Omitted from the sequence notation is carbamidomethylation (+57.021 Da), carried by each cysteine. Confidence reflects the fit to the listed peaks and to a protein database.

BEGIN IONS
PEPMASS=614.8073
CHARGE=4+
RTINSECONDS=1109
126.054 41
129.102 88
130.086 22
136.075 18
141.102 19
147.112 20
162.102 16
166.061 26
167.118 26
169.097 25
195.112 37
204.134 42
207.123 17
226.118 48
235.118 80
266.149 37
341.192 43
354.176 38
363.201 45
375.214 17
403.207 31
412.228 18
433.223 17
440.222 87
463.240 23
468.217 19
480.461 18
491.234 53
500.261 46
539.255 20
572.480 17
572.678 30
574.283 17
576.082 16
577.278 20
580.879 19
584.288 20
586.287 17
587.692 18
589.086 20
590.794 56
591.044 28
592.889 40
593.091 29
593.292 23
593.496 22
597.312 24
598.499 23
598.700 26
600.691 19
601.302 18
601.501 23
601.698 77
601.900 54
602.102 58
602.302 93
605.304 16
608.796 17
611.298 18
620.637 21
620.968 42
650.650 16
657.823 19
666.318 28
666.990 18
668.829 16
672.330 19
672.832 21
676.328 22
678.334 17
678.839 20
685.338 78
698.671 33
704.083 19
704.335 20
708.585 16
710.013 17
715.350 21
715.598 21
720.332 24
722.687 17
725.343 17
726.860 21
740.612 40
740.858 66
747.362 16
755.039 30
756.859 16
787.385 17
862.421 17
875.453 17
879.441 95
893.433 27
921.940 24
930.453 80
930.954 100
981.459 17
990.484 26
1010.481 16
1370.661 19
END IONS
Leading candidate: PPPAPHPQQHPQQHPQNQAHGK
Confidence: good
Mods: none
Calculated monoisotopic mass: 2455.2006 Da
Bonds covered: 10 of 21
Species: Homo sapiens
Order not shown by the fragments: P3-A4, P7-H10, P11-H14, P15-Q18
Matched peaks:
| m/z | ion |
|---|---|
| 129.102 | y1-H2O |
| 130.086 | y1-NH3 |
| 147.112 | y1 |
| 167.118 | a2 |
| 195.112 | b2 |
| 204.134 | y2 |
| 266.149 | internal-PPA |
| 341.192 | y3 |
| 354.176 | internal-PQQ |
| 363.201 | b4 |
| 403.207 | internal-PAPH |
| 412.228 | y4 |
| 440.222 | y8 2+ |
| 468.217 | internal-PQNQ |
| 491.234 | internal-HPQQ |
| 500.261 | internal-PPAPH |
| 539.255 | internal-PQNQA |
| 584.288 | b11-NH3 2+ |
| 597.312 | b6 |
| 620.637 | y16 3+ |
| 620.968 | y16 3+ isotope |
| 666.318 | y17 3+ |
| 685.338 | y12 2+ |
| 698.671 | y18 3+ |
| 725.343 | internal-PHPQQH |
| 862.421 | y8-NH3 |
| 879.441 | y8 |
| 893.433 | b16-NH3 2+ |
| 921.940 | y16-NH3 2+ |
| 930.453 | y16 2+ |
| 930.954 | y16 2+ isotope |

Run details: The sample analysed here came from Homo sapiens. The sample: clinical group: histologically normal; time: fetal; material: testis; extract: basic reversed-phase peptide fractionation; method: basic reversed-phase fractionation, LTQ Orbitrap Elite; fraction: 27. Fragmented using HCD.